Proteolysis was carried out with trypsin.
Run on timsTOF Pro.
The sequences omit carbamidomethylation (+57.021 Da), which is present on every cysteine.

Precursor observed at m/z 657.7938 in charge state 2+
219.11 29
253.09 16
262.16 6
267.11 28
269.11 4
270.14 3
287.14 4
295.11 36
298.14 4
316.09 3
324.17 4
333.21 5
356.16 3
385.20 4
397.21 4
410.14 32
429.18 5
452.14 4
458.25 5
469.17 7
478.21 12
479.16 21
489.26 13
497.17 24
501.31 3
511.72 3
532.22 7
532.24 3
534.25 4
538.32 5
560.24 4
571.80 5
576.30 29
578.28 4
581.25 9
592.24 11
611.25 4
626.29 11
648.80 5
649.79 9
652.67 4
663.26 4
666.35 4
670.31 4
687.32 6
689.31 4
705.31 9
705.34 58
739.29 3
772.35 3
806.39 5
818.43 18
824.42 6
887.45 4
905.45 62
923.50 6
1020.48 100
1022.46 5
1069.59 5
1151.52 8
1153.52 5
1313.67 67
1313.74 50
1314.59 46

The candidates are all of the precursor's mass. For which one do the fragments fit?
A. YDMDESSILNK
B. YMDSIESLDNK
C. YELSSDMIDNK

Final answer: B, YMDSIESLDNK. Totals of matched b and y ions: 3 for A, 11 for B and 2 for C.

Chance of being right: 0.99
Fragment matches: y4 at 489.26, y5 at 576.30, y6 at 705.34, y7 at 818.43, y8 at 905.45, y9 at 1020.48, y10 at 1151.52, b2 at 295.11, b3 at 410.14, b4 at 497.17, b6 at 739.29, y6-H2O at 687.32, y8-H2O at 887.45, b4-H2O at 479.16, b5-H2O at 592.24, a2 at 267.11, a4 at 469.17, prec at 1314.59